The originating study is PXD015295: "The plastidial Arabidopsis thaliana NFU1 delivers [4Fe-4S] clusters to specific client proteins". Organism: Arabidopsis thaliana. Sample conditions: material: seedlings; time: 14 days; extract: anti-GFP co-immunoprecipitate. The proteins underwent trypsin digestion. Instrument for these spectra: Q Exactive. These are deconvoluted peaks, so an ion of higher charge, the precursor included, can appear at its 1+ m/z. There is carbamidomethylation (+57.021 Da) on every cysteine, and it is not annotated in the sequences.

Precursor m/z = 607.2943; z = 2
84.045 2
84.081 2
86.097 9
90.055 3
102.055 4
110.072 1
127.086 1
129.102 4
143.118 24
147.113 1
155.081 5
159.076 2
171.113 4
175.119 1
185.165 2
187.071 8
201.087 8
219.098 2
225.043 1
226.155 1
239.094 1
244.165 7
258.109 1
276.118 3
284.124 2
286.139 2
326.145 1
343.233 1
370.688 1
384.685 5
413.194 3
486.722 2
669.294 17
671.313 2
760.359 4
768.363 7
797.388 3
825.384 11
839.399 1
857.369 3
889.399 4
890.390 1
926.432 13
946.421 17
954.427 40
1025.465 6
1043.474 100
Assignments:
- 90.055: y1
- 219.098: y2
- 276.118: y3
- 760.359: y8
- 889.399: y9
- 946.421: y10
- 1043.474: y11
- 171.113: b2
- 839.399: b9
- 201.087: y2-18
- 258.109: y3-18
- 1025.465: y11-18
- 143.118: a2
- 127.086: internal-PG-28
- 155.081: internal-PG
- 159.076: internal-GE-28
- 187.071: internal-GE
- 284.124: internal-PGE
- 286.139: internal-VGE
- 84.045: imm E-18
- 86.097: imm L/I
- 102.055: imm E
Best match: GIPGEGRGDVGEA
Conf.: 0.99
Mods: none; Molecular formula: C49H80N16O20; Theoretical neutral mass: 1212.5735 Da; Precursor mass error: +0.5 ppm; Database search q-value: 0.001; Precursor neutral mass: 1212.574 Da; Stretches of unproven order: G1-I2, G6-D9